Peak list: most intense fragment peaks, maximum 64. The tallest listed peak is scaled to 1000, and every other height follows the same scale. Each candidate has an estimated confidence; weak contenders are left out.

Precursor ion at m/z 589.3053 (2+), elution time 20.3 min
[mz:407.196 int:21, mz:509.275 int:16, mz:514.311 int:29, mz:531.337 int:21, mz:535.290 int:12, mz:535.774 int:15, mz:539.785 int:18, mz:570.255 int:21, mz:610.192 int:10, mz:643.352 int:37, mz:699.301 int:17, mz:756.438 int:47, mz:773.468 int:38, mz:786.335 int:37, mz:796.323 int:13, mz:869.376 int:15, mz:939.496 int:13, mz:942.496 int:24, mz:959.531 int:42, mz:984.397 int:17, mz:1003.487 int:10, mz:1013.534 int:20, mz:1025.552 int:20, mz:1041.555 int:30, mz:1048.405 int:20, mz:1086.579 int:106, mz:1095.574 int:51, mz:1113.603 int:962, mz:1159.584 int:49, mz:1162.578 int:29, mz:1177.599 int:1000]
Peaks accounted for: 531.337 (y4); 773.468 (y6); 959.531 (y8); 1003.487 (b9); 514.311 (y4-NH3); 643.352 (y5-NH3); 756.438 (y6-NH3); 942.496 (y8-NH3); 939.496 (b9-CH4SO); 1177.599 (precursor)
Sequence: AM[Oxidation]GELESLRR
Confidence: highly likely, 90%
Calculated monoisotopic mass: 1176.5921 Da; Matched intensity: 46%; Protein match: DNA-directed RNA polymerase subunit beta (rpoB, B8GZW7); Residues: 1025-1034

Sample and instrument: Sample source (organism): Caulobacter vibrioides NA1000. Sample details: strain: NA1000; material: whole cells. Protein digestion was performed with trypsin. Mass spectrometer used: timsTOF Pro.